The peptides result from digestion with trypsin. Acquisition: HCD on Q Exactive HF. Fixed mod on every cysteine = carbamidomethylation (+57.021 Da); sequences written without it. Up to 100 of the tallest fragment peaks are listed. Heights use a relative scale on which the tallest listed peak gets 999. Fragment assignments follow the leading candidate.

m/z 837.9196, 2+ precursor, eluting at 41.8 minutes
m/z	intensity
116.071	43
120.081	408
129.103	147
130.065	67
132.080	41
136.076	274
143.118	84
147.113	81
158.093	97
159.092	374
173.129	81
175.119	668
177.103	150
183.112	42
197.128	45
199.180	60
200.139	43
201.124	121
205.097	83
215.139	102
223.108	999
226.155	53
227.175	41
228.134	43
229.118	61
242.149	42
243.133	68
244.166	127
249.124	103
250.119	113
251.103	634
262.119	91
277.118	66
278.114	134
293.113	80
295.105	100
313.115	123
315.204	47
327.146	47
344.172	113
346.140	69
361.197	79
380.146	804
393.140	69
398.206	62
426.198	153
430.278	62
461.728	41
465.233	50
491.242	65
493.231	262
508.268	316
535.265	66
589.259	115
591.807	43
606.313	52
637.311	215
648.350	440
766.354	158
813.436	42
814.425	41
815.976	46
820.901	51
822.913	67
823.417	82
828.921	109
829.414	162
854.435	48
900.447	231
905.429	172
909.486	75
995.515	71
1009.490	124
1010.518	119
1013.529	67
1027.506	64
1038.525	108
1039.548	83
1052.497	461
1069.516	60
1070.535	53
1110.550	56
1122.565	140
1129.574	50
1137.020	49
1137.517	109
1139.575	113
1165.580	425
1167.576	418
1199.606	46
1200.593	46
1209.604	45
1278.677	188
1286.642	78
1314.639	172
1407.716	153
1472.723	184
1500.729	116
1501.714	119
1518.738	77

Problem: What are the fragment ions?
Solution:
y1 +R: 175.119
y2 +W: 361.197
y3 +F: 508.268
y4 +E: 637.311
y5 +E: 766.354
y6++ +R: 461.728
y7 +F: 1069.516
y7++: 535.265
y8++ +I: 591.807
y9++ +I: 648.350
b2 +SY: 251.103
b3 +E: 380.146
b4 +I: 493.231
b5 +I: 606.313
b7 +FR: 909.486
b8 +E: 1038.525
b9 +E: 1167.576
b10 +F: 1314.639
b11 +W: 1500.729
y1-NH3: 158.093
y2-NH3: 344.172
y3-NH3: 491.242
y6-NH3: 905.429
y7-NH3: 1052.497
y8-NH3: 1165.580
y9-NH3: 1278.677
y10-NH3: 1407.716
a2: 223.108
a4: 465.233
a9: 1139.575
a10: 1286.642
a11: 1472.723
precursor-H2O++: 828.921
internal II-CO: 199.180
internal EI-CO: 215.139
internal II: 227.175
internal EI: 243.133
internal EF-CO: 249.124
internal EF: 277.118
internal YE: 293.113
Imm-F: 120.081
Imm-Y: 136.076
Imm-W: 159.092

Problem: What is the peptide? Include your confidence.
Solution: SYEIIFREEFWR
Chance of being right: 0.99

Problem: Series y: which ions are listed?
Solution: y1, y2, y3, y4, y5, y6, y7, y8 and y9.

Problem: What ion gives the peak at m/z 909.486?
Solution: Assignment for m/z 909.486: b7, i.e. the first 7 residues (SYEIIFR), charge 1+.

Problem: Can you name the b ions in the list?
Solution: b2, b3, b4, b5, b7, b8, b9, b10 and b11.